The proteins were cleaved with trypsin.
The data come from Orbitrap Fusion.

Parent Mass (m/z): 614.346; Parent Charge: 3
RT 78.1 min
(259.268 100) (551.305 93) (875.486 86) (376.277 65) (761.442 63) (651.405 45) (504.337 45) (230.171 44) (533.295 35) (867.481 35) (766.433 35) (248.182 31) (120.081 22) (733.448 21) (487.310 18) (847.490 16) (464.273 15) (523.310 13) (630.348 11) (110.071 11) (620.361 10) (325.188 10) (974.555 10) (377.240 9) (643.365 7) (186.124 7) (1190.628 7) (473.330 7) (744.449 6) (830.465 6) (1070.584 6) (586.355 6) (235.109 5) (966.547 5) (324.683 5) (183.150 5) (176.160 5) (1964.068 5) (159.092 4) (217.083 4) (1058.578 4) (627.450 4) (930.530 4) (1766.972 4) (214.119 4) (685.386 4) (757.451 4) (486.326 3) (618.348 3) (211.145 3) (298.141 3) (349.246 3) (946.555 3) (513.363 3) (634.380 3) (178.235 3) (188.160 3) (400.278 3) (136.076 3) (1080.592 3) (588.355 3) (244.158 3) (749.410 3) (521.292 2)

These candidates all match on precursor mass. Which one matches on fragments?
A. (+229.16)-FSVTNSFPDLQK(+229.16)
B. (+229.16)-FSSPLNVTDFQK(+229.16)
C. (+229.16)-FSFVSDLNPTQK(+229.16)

Candidate B. Match counts for b and y ions: 4 for A, 14 for B and 4 for C.

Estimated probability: 99%
Peak labels:
551.31	b3
875.49	b6
376.28	y1
761.44	b5
651.41	y3
504.34	y2
230.17	cleaved tag
533.30	b3-H2O
867.48	y5
766.43	y4
120.08	imm(F)
733.45	a5
487.31	y2-NH3
847.49	a6
464.27	b2
523.31	a3
630.35	b4-H2O
325.19	internal PLN
974.56	b7
377.24	b1
186.12	internal NV-CO
1190.63	b9
966.55	y6
183.15	internal PL-CO
217.08	internal TD
1058.58	b8-NH3
214.12	internal NV
486.33	y2-H2O
211.15	internal PL
349.25	a1
946.56	a7
634.38	y3-NH3
1080.59	y7
244.16	y2-NH3(2+)
749.41	y4-NH3